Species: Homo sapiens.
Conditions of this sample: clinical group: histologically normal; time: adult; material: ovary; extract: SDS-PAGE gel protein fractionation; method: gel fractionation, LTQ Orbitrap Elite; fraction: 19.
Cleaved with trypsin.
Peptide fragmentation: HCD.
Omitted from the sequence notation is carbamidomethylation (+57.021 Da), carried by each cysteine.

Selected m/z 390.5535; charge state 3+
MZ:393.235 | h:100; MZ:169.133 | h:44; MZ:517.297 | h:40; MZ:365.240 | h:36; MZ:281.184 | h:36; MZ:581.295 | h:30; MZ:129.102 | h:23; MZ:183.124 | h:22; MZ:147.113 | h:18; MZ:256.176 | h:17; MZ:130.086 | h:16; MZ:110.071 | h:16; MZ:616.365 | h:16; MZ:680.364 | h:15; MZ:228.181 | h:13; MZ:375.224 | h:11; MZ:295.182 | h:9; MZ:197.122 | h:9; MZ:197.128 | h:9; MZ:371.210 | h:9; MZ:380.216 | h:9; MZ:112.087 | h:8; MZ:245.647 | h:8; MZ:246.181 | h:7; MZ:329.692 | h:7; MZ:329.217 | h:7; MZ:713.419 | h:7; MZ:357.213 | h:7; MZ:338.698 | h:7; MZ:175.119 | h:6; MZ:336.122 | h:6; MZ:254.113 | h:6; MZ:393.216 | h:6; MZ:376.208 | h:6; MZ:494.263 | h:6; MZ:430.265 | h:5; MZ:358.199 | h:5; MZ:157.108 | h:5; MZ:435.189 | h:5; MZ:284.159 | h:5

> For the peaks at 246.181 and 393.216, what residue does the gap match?
The step is 147.035; methionine (M) with oxidation has residue mass 147.035 and matches it.

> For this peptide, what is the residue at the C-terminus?
Lysine (K)

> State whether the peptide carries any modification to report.
Yes. The peptide carries the following: oxidation on M8.

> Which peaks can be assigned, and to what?
y1+ 147.113, y2+ 246.181, y3+ 393.216, y4+ 494.263, y5+ 581.295, y6+ 680.364, b2+ 256.176, b3+ 393.235, b3++ 197.122, b4++ 245.647, b5++ 295.182, b6++ 338.698, y1-H2O+ 129.102, y1-NH3+ 130.086, y3-CH4SO+ 329.217, y4-CH4SO+ 430.265, y5-CH4SO+ 517.297, y6-CH4SO+ 616.365, y7-CH4SO+ 713.419, b3-H2O+ 375.224, b3-NH3+ 376.208, b6-H2O++ 329.692, b7-H2O++ 380.216, a2+ 228.181, a3+ 365.240, internal-PV-CO 169.133, internal-PV 197.128, internal-PVS 284.159, internal-STM[+15.9949] 336.122, internal-VSTM[+15.9949] 435.189, H immonium 110.071, R-NH3 immonium 112.087

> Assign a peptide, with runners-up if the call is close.
RVHPVSTM[+15.9949]VK (confident, 99%)

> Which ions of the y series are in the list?
y1, y2, y3, y4, y5 and y6.

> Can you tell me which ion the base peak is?
m/z 393.235 is assigned as b3+, that is, the first 3 residues (RVH), charge 1+.